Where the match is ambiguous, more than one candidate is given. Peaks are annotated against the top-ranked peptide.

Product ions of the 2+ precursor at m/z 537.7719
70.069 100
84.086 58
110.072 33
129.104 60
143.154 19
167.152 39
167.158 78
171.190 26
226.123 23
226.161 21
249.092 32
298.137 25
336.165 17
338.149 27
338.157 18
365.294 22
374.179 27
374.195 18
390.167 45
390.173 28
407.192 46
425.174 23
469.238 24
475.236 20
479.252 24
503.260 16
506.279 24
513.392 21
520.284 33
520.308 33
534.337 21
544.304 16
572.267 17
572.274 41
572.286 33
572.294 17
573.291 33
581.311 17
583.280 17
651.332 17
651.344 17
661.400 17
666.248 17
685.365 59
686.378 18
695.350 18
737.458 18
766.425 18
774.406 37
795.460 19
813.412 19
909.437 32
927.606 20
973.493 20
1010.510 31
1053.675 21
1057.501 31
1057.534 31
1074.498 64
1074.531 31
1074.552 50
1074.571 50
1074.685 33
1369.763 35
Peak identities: 374.179 = y3+ +HAF, 475.236 = y4+ +T, 572.286 = y5+ +P, 685.365 = y6+ +L, 390.167 = b3+ +M(ox)EL, 503.260 = b4+ +L, 909.437 = b8+, 249.092 = a2+, 1074.531 = prec+, 110.072 = H immonium
Candidate: M(ox)ELLPTHAF
How sure: confident, 99%
PTMs: oxidation on M1
Chemical formula: C49H75N11O14S
Calculated mass: 1073.5216 Da
Error: +7.1 ppm
Bond coverage: 5 of 8
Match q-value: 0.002
From protein: Exportin-6 (XPO6, Q96QU8)
Location: 501-509
Protein's organism: Homo sapiens
Residues the ladder does not order: M1-L3, H7-A8

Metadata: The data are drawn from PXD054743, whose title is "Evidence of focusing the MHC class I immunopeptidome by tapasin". Source species: Homo sapiens. Conditions of this sample: strain: LCL 721.220; material: B-lymphoblast cell line; genotype: HLA-B*44:02 with tapasin; extract: MHC class I immunoaffinity purified peptides, acid eluted; fraction: 5. No digest: the peptides were measured without adding a protease. Note that the instrument was TripleTOF 5600.